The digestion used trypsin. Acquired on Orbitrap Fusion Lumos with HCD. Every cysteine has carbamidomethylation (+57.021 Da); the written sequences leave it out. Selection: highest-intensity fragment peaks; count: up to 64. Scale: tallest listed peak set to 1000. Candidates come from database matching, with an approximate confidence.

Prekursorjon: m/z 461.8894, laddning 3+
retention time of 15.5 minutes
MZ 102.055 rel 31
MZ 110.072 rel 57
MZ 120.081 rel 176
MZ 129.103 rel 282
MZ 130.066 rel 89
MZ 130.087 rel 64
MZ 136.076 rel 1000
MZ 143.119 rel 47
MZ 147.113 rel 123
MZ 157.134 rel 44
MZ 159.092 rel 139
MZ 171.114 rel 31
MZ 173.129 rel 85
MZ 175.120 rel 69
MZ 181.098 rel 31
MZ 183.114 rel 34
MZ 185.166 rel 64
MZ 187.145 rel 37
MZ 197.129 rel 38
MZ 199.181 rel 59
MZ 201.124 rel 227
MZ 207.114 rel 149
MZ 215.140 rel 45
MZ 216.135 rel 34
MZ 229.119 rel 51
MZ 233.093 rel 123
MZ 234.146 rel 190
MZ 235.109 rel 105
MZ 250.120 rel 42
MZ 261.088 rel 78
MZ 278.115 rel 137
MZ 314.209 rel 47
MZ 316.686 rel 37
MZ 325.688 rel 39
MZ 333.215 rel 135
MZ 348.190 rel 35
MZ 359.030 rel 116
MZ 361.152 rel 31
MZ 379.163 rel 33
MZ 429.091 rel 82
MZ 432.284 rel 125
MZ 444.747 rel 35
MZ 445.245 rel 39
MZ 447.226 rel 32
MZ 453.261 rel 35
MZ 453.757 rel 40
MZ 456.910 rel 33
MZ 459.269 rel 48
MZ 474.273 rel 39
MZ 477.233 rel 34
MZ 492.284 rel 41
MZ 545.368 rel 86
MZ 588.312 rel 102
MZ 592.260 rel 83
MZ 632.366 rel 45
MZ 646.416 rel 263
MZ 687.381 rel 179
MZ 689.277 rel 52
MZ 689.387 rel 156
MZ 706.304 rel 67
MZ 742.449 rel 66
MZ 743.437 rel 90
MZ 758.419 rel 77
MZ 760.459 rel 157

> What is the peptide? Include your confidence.
KLYSWNDENSK
P(correct): 0.99

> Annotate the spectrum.
immonium E = 102.055 | y1-H2O = 129.103 | y1-NH3 = 130.087 | immonium Y = 136.076 | y1 = 147.113 | immonium W = 159.092 | y2-H2O = 216.135 | y2 = 234.146 | y3 = 348.190 | b4-H2O = 474.273 | y4 = 477.233 | b4 = 492.284 | y5 = 592.260 | y6-NH3 = 689.277 | y6 = 706.304

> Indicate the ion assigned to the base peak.
The ion at m/z 136.076 is immonium Y, corresponding to the immonium ion of tyrosine.